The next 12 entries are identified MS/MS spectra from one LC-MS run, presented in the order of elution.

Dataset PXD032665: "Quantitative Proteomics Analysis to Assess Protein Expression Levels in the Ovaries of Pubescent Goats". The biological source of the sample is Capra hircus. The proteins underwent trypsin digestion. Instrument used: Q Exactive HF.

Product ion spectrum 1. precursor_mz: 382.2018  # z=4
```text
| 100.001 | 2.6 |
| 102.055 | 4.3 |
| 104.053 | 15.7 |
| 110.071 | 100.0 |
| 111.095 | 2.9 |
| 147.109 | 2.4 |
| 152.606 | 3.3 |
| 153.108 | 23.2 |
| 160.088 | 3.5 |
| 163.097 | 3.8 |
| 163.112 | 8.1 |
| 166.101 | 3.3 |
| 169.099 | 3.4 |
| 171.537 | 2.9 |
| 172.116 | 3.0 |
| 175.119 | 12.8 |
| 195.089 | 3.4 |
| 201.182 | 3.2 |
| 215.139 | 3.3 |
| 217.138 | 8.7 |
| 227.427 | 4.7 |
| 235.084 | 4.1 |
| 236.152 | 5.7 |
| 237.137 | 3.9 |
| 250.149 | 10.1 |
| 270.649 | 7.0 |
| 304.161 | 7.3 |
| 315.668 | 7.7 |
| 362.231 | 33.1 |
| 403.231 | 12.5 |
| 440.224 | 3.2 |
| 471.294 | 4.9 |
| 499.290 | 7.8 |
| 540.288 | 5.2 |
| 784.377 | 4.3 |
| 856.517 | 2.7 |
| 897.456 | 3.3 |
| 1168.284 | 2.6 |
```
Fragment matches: {"imm H": 110.07, "b1": 362.23, "imm M": 104.05, "y1": 175.12, "y3": 403.23, "b2^2": 250.15, "b2": 499.29, "b3^2": 315.67, "y2": 304.16, "y4^2": 270.65, "y4": 540.29, "a2": 471.29, "imm E": 102.06, "y7-NH3^2": 440.22}
Putative peptide: (itraq8)-GHMLENHVER
Match confidence: confident, 99%

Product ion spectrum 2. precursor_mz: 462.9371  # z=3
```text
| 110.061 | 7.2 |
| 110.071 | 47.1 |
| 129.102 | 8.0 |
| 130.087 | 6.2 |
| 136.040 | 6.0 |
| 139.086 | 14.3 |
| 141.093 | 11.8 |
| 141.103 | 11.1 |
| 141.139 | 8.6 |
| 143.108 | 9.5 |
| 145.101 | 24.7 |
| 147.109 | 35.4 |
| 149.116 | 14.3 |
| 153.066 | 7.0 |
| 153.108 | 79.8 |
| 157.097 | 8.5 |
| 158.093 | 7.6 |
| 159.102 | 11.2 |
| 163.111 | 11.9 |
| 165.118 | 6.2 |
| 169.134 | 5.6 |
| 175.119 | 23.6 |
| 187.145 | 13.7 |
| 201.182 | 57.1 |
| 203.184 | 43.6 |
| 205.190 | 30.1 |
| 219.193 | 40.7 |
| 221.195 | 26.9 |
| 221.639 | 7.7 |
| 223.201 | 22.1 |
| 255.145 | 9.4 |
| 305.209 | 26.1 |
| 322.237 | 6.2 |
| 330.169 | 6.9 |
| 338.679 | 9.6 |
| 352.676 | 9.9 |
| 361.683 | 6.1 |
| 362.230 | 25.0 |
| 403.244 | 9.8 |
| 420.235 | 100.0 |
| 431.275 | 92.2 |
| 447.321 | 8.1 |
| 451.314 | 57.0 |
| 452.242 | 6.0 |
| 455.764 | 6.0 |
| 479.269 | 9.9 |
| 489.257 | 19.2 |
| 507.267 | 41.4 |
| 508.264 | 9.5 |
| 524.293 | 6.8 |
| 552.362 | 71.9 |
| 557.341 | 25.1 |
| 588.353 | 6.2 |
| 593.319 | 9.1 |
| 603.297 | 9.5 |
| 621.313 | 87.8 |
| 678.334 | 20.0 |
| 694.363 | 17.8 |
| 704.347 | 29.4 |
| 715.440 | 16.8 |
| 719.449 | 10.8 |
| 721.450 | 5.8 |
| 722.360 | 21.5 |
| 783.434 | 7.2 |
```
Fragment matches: {"b1": 420.24, "b3": 621.31, "y2": 552.36, "y1": 451.31, "b2": 507.27, "b4-H2O": 704.35, "whole tag": 305.21, "b4": 722.36, "b2-H2O": 489.26, "a4": 694.36, "a2": 479.27, "b3-H2O": 603.30, "a3": 593.32}
Putative peptide: (itraq8)-DSNTLTK(itraq8)
Match confidence: confident, 99%

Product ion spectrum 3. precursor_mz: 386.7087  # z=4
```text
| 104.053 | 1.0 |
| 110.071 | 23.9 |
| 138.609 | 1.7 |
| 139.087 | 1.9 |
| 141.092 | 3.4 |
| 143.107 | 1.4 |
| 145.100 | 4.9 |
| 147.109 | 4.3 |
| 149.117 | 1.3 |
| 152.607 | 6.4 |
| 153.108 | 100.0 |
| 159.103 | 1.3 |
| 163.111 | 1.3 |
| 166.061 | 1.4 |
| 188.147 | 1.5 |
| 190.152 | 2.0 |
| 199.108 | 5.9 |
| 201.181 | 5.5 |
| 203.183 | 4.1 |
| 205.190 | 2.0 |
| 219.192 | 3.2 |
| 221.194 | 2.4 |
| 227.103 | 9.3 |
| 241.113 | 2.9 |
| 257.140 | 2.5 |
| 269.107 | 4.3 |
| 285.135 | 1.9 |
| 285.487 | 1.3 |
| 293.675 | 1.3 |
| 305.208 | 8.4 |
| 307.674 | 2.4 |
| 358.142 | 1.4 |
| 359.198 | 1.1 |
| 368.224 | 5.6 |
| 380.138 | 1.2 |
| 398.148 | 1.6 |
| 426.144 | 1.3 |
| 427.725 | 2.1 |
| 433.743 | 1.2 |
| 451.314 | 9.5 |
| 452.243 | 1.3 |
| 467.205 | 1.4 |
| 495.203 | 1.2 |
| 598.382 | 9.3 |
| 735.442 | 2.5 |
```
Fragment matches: {"imm H": 110.07, "y1": 451.31, "y2": 598.38, "whole tag": 305.21, "y3^2": 368.22, "y3": 735.44, "internal EMH": 398.15, "internal PEM": 358.14, "b1": 452.24, "internal EMH-H2O": 380.14, "y4^2": 433.74, "imm M": 104.05}
Putative peptide: (itraq8)-M(ox)PEMHFK(itraq8)
Match confidence: confident, 99%

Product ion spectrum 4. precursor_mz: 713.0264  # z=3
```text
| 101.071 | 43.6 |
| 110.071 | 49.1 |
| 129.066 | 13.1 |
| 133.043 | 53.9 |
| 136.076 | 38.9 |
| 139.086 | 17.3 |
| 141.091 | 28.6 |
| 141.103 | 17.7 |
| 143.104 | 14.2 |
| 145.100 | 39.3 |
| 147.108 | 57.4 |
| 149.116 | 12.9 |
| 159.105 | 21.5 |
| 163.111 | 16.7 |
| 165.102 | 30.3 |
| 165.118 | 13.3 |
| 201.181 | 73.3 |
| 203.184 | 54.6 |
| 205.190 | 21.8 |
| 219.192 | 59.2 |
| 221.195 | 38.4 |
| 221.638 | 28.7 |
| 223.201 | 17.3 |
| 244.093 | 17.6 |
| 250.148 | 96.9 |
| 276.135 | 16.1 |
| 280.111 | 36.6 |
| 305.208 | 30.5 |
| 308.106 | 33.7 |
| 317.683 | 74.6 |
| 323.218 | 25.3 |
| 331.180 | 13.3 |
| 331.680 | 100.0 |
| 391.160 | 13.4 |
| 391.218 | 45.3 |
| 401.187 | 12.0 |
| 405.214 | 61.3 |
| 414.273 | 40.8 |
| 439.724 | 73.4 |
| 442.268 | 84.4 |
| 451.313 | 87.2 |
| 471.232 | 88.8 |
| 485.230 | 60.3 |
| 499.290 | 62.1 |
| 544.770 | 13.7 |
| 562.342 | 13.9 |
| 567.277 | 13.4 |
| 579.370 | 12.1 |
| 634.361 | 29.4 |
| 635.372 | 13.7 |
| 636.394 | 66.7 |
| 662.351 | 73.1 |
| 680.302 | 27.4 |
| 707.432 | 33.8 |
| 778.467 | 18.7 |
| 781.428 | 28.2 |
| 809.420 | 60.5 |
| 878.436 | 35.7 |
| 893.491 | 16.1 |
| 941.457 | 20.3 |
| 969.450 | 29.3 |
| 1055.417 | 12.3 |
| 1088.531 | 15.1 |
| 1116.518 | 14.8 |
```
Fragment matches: {"b3^2": 331.68, "b2^2": 250.15, "y1": 451.31, "b1": 442.27, "b3": 662.35, "y3": 636.39, "b2": 499.29, "b4^2": 405.21, "b4": 809.42, "b5^2": 485.23, "imm C(cam)": 133.04, "imm H": 110.07, "imm Q": 101.07, "a1": 414.27, "imm Y": 136.08, "internal FC(cam)-CO": 280.11, "y4": 707.43, "internal FC(cam)": 308.11, "whole tag": 305.21, "a3": 634.36, "b5": 969.45, "b1^2": 221.64, "a4": 781.43, "b8^2": 680.30, "a5": 941.46, "y5": 778.47, "internal QD": 244.09, "y6": 893.49, "b6": 1116.52, "y2-NH3": 562.34, "internal FQD": 391.16, "internal AG": 129.07, "y2": 579.37}
Putative peptide: (itraq8)-HGYFC(cam)FQDAAGQK(itraq8)
Match confidence: confident, 99%

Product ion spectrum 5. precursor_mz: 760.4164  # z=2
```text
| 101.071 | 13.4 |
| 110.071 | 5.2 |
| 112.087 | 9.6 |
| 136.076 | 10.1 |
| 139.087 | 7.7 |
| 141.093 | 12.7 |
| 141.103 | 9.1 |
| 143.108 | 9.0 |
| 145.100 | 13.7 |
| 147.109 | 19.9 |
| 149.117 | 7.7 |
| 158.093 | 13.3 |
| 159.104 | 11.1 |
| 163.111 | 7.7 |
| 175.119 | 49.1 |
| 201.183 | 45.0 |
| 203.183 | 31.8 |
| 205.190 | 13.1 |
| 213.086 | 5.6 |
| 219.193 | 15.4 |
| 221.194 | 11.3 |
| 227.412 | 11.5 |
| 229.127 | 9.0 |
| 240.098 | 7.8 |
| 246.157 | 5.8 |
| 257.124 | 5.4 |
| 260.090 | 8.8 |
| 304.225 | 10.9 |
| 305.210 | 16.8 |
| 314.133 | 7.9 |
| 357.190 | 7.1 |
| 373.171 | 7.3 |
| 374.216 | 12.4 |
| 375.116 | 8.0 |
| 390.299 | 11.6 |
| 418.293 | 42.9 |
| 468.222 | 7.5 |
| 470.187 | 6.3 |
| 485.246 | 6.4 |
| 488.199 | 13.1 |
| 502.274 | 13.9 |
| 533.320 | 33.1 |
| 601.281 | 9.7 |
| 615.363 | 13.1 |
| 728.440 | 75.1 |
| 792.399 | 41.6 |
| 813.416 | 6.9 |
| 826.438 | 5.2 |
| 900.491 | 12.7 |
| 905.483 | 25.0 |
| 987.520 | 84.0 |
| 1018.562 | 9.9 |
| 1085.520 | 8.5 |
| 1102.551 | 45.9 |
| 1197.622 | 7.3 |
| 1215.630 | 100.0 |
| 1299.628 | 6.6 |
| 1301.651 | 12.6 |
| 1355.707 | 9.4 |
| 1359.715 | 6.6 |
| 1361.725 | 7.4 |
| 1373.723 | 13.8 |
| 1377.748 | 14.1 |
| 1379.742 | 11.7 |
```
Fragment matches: {"y9": 987.52, "y6": 728.44, "y1": 175.12, "y10": 1102.55, "b1": 418.29, "b5": 792.40, "b2": 533.32, "b6": 905.48, "whole tag": 305.21, "y4": 502.27, "imm Q": 101.07, "y1-NH3": 158.09, "y5": 615.36, "y8": 900.49, "y3": 374.22, "a1": 390.30, "b7": 1018.56, "imm R-NH3": 112.09, "y2-NH3": 229.13, "internal DSG": 260.09, "y10-NH3": 1085.52, "internal DSGD": 375.12, "internal SGDL": 373.17, "y3-NH3": 357.19, "y4-NH3": 485.25, "y2": 246.16, "internal QQ": 257.12, "y7-NH3": 826.44}
Putative peptide: (itraq8)-LDSGDLLQQAR
Match confidence: confident, 99%

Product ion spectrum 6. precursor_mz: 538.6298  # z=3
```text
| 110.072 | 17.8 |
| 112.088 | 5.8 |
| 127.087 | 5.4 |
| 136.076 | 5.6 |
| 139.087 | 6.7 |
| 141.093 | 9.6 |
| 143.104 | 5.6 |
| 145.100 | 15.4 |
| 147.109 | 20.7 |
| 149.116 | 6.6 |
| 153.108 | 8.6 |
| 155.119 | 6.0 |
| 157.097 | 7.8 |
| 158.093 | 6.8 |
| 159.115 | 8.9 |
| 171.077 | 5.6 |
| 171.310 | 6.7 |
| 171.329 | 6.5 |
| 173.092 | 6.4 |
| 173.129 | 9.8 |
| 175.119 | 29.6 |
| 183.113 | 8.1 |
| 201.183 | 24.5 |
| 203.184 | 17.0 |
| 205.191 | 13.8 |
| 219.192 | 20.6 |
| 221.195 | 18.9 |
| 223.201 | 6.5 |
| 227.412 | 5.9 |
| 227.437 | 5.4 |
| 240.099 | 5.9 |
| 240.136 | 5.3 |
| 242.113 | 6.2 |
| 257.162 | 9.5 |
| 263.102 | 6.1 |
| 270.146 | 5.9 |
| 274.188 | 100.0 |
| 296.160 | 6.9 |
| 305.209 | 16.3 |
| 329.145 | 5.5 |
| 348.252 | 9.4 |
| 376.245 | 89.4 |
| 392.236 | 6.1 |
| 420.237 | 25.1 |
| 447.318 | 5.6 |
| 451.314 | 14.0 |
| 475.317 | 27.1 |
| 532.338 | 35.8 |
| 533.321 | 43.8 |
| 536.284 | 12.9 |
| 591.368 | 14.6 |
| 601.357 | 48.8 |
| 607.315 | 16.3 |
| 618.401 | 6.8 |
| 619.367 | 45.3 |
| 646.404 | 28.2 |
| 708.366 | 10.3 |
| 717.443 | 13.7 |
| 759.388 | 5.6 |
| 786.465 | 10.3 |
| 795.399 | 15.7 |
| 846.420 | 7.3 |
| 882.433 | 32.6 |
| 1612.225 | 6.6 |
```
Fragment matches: {"y2": 274.19, "b1": 376.25, "b4-H2O": 601.36, "b4": 619.37, "b3": 532.34, "y8": 882.43, "y1": 175.12, "b2": 475.32, "y5": 607.32, "y7": 795.40, "y4": 536.28, "y6": 708.37, "y2-NH3": 257.16, "a1": 348.25, "internal VG": 157.10, "y1-NH3": 158.09, "internal TA": 173.09, "internal FD": 263.10, "imm R-NH3": 112.09, "a2": 447.32}
Putative peptide: (itraq8)-AVGSISSTAFDVR
Match confidence: confident, 99%

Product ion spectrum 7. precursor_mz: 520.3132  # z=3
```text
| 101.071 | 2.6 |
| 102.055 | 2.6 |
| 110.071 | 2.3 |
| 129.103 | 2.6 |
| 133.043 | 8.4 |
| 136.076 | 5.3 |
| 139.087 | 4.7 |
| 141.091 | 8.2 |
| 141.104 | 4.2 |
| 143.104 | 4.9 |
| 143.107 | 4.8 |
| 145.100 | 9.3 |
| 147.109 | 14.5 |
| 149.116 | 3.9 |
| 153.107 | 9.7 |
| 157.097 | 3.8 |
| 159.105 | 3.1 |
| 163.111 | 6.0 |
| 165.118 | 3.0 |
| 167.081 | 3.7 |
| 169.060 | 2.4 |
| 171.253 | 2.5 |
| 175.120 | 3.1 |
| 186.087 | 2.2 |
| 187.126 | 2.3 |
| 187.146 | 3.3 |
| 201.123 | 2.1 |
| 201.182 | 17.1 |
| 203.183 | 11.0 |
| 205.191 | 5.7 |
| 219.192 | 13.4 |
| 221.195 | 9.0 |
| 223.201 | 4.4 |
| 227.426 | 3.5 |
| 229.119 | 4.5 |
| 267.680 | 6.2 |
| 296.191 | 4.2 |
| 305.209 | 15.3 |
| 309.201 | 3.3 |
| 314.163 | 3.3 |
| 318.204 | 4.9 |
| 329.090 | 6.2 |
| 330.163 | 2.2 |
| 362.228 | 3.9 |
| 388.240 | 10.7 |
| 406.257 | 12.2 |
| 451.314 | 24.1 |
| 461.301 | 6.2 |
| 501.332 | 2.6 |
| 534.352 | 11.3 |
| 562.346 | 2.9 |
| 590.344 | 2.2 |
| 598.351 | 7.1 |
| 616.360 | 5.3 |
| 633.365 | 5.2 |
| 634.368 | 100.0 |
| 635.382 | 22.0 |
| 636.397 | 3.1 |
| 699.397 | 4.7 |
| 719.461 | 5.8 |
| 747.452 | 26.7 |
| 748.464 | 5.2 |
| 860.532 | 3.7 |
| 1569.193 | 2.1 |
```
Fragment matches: {"b3": 634.37, "b4": 747.45, "y1": 451.31, "whole tag": 305.21, "b1": 406.26, "y2-CH4SO": 534.35, "y2": 598.35, "a4": 719.46, "b3-H2O": 616.36, "y3": 699.40, "b5": 860.53, "b2-H2O": 501.33}
Putative peptide: (itraq8)-TLDLLTM(ox)K(itraq8)
Match confidence: confident, 99%

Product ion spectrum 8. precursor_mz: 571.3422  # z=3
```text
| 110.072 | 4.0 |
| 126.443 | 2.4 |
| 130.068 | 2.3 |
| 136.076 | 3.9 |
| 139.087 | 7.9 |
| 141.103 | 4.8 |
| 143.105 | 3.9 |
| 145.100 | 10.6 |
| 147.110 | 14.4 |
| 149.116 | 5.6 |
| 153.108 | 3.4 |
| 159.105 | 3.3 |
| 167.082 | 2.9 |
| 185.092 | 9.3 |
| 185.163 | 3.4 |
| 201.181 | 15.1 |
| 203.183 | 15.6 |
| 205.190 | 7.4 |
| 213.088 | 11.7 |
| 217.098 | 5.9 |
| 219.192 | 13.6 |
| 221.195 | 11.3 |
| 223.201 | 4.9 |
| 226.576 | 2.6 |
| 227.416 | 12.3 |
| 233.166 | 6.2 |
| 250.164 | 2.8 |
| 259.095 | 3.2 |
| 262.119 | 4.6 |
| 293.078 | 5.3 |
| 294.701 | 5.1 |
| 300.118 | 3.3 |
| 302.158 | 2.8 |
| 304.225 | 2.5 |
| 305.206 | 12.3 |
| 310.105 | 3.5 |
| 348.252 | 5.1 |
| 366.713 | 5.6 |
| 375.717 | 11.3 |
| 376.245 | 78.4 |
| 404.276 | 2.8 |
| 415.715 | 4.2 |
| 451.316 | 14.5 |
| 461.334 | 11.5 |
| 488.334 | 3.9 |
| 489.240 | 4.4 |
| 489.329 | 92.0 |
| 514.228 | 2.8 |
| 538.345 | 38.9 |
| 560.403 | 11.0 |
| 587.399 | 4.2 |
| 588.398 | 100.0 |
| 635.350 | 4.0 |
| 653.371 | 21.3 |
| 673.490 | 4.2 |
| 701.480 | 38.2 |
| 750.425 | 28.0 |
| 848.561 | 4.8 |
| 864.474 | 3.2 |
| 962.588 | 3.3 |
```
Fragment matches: {"b3": 588.40, "b2": 489.33, "b1": 376.25, "y2": 538.35, "b4": 701.48, "y4": 750.43, "y3": 653.37, "y1": 451.32, "a2": 461.33, "y4^2": 375.72, "a3": 560.40, "y4-H2O^2": 366.71, "a1": 348.25, "a4": 673.49, "internal PDS": 300.12, "b6": 962.59, "y5": 864.47}
Putative peptide: (itraq8)-AIVLFNPDSK(itraq8)
Match confidence: confident, 99%

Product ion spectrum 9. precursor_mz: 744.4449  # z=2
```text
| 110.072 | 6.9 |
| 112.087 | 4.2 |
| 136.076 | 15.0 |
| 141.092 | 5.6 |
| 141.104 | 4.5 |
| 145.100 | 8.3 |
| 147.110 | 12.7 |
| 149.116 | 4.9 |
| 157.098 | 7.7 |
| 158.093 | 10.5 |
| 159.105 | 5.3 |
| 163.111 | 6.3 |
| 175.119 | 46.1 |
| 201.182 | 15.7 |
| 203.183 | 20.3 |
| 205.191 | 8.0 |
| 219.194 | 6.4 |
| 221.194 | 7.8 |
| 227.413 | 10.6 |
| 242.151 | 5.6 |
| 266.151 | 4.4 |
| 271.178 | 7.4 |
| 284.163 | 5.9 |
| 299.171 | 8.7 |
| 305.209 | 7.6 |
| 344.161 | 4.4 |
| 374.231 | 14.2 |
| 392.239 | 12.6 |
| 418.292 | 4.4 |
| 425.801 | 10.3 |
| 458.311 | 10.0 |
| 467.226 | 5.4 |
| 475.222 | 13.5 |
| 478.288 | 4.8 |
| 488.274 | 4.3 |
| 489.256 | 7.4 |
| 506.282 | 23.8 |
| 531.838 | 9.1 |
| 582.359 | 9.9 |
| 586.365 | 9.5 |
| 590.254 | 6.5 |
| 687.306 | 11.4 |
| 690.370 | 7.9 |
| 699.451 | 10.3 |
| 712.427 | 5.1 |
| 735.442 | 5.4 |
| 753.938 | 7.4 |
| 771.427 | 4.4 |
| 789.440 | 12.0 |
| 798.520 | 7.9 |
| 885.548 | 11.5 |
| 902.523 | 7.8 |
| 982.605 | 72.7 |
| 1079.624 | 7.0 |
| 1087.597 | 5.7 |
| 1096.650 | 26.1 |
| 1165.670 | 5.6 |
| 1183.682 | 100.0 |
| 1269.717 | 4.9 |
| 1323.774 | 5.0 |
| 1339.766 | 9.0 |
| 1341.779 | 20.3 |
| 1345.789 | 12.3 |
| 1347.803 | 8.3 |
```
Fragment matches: {"y9": 982.61, "y1": 175.12, "y10": 1096.65, "b2": 506.28, "b1": 392.24, "b5": 789.44, "y8": 885.55, "y1-NH3": 158.09, "y6": 699.45, "y4": 458.31, "y5": 586.37, "internal LQG": 299.17, "y7": 798.52, "b4": 690.37, "b6": 902.52, "whole tag": 305.21, "y2-NH3": 271.18, "b2-NH3": 489.26, "y10-NH3": 1079.62, "b8": 1087.60, "internal LQ": 242.15, "precursor-H2O^2": 735.44, "a2": 478.29, "b5-H2O": 771.43, "b2-H2O": 488.27, "imm R-NH3": 112.09}
Putative peptide: (itraq8)-SNPSVLQGLLR
Match confidence: confident, 99%

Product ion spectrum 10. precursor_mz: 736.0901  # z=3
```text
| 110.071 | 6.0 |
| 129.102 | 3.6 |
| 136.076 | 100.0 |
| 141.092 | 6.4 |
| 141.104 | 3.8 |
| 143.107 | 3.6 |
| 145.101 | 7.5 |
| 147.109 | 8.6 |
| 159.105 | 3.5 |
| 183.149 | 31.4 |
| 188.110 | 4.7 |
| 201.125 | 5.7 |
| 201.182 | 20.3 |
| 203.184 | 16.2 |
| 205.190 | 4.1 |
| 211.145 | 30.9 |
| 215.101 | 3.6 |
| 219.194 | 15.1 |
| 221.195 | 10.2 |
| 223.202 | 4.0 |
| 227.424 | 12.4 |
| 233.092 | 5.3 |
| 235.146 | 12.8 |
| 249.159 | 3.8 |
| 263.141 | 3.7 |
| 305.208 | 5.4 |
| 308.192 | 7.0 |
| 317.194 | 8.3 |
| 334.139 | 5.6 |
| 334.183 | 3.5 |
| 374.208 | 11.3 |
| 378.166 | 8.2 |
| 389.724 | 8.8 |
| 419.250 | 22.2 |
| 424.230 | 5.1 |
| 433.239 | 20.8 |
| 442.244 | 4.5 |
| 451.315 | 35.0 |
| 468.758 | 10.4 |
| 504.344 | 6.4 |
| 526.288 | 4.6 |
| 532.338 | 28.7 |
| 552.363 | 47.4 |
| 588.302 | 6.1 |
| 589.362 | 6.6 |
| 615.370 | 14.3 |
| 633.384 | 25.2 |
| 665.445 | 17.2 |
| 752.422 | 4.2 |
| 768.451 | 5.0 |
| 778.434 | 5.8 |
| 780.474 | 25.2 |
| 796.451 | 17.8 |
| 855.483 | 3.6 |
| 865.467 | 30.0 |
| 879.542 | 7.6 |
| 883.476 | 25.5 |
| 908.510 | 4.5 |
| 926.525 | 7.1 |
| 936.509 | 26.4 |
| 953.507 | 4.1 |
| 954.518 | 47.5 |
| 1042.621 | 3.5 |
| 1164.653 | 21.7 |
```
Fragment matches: {"imm Y": 136.08, "b6": 954.52, "y2": 552.36, "y1": 451.32, "internal PL-CO": 183.15, "internal PL": 211.15, "b5-H2O": 865.47, "b2": 532.34, "b6-H2O": 936.51, "b5": 883.48, "y4": 780.47, "b3": 633.38, "b1": 419.25, "b8": 1164.65, "b4": 796.45, "y3": 665.45, "b3-H2O": 615.37, "internal PLY": 374.21, "internal YVD": 378.17, "y5": 879.54, "a6": 926.53, "a2": 504.34, "internal PLYVD": 588.30, "b4-H2O": 778.43, "a4": 768.45, "internal VD": 215.10, "a5": 855.48}
Putative peptide: (itraq8)-NLTYSAPLYVDITK(itraq8)
Match confidence: confident, 99%

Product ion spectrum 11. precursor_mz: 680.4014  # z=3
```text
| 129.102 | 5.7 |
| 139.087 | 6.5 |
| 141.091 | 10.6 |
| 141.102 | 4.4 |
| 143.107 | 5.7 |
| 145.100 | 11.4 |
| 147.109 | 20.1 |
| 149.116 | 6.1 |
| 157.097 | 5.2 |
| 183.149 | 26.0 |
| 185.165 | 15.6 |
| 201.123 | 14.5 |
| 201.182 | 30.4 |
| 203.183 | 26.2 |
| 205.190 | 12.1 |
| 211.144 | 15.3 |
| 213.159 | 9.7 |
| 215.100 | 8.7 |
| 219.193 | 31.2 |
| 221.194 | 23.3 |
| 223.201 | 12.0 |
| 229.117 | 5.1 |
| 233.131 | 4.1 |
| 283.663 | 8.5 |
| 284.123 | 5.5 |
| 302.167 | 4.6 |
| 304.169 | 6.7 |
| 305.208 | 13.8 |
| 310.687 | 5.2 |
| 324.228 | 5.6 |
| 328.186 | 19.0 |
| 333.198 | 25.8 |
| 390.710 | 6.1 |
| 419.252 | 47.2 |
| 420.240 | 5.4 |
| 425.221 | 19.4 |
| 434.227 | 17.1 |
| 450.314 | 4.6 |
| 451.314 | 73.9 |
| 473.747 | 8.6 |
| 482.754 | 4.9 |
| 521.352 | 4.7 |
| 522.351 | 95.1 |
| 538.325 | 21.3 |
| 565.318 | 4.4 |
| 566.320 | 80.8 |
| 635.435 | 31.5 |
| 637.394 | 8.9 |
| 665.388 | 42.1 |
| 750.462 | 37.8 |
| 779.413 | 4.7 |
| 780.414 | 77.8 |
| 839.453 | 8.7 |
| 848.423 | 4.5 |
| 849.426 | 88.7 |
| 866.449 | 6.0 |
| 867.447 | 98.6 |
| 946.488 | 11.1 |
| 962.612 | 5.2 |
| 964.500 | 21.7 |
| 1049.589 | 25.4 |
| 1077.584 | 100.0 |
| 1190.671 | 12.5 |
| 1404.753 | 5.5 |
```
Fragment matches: {"b7": 1077.58, "b5": 867.45, "y2": 522.35, "b2": 566.32, "b4": 780.41, "y1": 451.31, "b1": 419.25, "b3": 665.39, "y4": 750.46, "y3": 635.44, "internal PI-CO": 183.15, "a7": 1049.59, "b6": 964.50, "a2": 538.33, "internal IVD": 328.19, "internal IV-CO": 185.17, "internal PI": 211.14, "internal DI-CO": 201.12, "whole tag": 305.21, "b8": 1190.67, "b6-H2O": 946.49, "internal IV": 213.16, "a3": 637.39, "internal VD": 215.10, "a5": 839.45, "internal PII": 324.23, "b10": 1404.75, "y6": 962.61, "internal DI": 229.12}
Putative peptide: (itraq8)-NFVDSPIIVDIAK(itraq8)
Match confidence: confident, 99%

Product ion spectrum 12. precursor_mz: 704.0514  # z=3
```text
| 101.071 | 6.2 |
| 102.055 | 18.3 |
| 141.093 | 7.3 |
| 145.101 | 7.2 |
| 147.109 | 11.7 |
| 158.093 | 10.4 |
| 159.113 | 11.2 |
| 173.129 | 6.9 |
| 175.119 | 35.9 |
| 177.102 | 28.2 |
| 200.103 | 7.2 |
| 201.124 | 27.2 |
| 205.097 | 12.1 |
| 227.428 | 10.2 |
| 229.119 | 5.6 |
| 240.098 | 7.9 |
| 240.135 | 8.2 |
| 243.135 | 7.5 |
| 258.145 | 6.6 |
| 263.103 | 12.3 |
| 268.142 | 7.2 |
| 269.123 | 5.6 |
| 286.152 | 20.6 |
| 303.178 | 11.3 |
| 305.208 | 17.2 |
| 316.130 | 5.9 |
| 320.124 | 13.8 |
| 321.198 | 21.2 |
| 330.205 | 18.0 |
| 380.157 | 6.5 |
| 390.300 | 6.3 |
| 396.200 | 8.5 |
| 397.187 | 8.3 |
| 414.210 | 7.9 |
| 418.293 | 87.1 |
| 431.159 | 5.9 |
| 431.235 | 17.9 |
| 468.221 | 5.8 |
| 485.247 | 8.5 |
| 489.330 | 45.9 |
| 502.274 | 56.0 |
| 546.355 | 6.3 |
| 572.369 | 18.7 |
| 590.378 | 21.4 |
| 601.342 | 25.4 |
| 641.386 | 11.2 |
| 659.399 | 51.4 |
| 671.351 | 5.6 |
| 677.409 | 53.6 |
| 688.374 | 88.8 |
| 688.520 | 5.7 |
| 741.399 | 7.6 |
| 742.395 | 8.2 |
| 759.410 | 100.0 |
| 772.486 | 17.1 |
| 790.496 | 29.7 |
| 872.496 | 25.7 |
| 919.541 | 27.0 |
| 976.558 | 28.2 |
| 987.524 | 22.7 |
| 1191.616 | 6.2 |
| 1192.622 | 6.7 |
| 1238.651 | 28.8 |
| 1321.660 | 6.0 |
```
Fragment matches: {"y7": 759.41, "y6": 688.37, "b1": 418.29, "y4": 502.27, "b4": 677.41, "b4-H2O": 659.40, "b2": 489.33, "y1": 175.12, "b5": 790.50, "b9": 1238.65, "internal GF-CO": 177.10, "b7": 976.56, "internal SL": 201.12, "b6": 919.54, "y8": 872.50, "y5": 601.34, "y9": 987.52, "b3": 590.38, "y2-NH3": 286.15, "b3-H2O": 572.37, "imm E": 102.06, "y3": 431.24, "b5-H2O": 772.49, "internal GFD": 320.12, "internal FD": 263.10, "internal GF": 205.10, "y2": 303.18, "y1-NH3": 158.09, "y4-NH3": 485.25, "y7-NH3": 742.40, "internal ASV-H2O": 240.14, "y3-NH3": 414.21, "y7-H2O": 741.40, "internal LE": 243.14, "internal AQ": 200.10, "internal SL-CO": 173.13, "y11 isotope": 1192.62, "internal ASV": 258.15, "a1": 390.30, "imm Q": 101.07, "y11": 1191.62, "y6-NH3": 671.35, "internal DI": 229.12}
Putative peptide: (itraq8)-LATSLEGFDIASVAQQR
Match confidence: confident, 99%